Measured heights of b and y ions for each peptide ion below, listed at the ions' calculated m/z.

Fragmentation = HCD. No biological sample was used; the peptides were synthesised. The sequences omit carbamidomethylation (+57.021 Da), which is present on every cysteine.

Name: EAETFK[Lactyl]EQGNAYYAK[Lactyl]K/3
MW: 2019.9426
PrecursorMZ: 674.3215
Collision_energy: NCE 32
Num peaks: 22
147.113 999 y1
201.087 512 b2
347.229 286 y2
372.700 40 y5^2
389.685 20 b6^2
408.219 22 y6^2
418.266 716 y3
465.240 80 y7^2
581.329 862 y4
622.301 98 y10^2
722.359 314 y11^2
744.393 696 y5
778.362 72 b6
815.430 190 y6
907.404 17 b7
929.473 177 y7
986.494 300 y8
1092.484 74 b9
1206.527 15 b10
1243.595 86 y10
1277.564 91 b11
1443.711 30 y11

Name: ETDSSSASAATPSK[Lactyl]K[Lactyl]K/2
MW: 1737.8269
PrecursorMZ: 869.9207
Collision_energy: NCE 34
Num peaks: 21
147.113 57 y1
231.098 46 b2
346.124 31 b3
347.229 199 y2
433.157 20 b4
547.345 121 y3
607.221 15 b6
610.330 16 y11^2
634.377 77 y4
678.258 16 b7
697.362 27 y13^2
731.430 999 y5
832.477 330 y6
903.515 297 y7
974.552 230 y8
1061.584 365 y9
1132.621 182 y10
1219.653 170 y11
1306.685 86 y12
1393.717 34 y13
1508.744 15 y14

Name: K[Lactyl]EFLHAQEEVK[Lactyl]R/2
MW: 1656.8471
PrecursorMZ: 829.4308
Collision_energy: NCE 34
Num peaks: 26
175.119 218 y1
330.166 437 b2
375.235 65 y2
474.303 105 y3
477.234 635 b3
534.775 388 y8^2
590.318 74 b4
591.317 84 y9^2
592.783 11 b9^2
603.346 137 y4
664.852 176 y10^2
727.377 180 b5
729.373 59 y11^2
732.389 170 y5
798.414 95 b6
860.447 381 y6
926.473 44 b7
931.484 999 y7
1055.516 54 b8
1068.543 957 y8
1181.627 260 y9
1184.558 62 b9
1283.627 61 b10
1328.696 227 y10
1457.738 55 y11
1483.743 36 b11